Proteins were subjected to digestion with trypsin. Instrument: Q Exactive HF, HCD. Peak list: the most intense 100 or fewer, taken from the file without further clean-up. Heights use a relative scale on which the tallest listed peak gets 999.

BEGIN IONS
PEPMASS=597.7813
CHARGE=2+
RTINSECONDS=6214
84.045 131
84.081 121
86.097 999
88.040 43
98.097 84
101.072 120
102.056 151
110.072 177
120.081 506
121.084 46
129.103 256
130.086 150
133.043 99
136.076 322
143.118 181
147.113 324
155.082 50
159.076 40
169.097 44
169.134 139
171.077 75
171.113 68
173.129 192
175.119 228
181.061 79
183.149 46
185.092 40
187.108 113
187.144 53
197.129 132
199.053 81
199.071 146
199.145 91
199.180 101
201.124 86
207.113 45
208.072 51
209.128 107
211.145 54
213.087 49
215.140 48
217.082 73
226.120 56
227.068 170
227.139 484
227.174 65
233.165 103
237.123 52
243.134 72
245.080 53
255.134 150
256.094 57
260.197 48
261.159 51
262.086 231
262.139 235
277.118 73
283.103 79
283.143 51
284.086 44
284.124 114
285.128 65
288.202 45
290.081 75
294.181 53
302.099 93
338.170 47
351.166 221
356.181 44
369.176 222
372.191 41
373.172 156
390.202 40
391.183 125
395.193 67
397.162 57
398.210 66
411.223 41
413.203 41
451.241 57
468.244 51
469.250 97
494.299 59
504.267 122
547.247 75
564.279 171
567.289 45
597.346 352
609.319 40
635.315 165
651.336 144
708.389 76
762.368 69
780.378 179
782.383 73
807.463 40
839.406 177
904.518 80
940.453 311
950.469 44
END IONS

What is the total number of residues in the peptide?
Peptide length = 10 residues.

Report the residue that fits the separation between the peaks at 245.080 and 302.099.
The peaks are 57.019 apart, matching glycine (G) with residue mass 57.021.

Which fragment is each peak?
y_1+ +K = 147.113, y_2+ +D = 262.139, y_3+ +E = 391.183, y_4+ +L = 504.267, y_5+ +F = 651.336, y_6+ +E = 780.378, b_2+ +ED = 245.080, b_3+ +G = 302.099, y_1-H2O+ = 129.103, y_1-NH3+ = 130.086, y_3-H2O+ = 373.172, y_6-H2O+ = 762.368, b_2-H2O+ = 227.068, b_3-H2O+ = 284.086, a_1+ = 102.056, a_2+ = 217.082, IEF-H2O internal = 372.191, IEF internal = 390.202, imm(E-H2O) = 84.045, imm(K-NH3) = 84.081, imm(L/I) = 86.097, imm(D) = 88.040, imm(F) = 120.081, imm(F) M+1 = 121.084

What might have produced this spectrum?
EDGIEFLEDK
Est. probability: 99%

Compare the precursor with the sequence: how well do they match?
Calculation gives m/z 597.7799, hence an error of +2.4 ppm.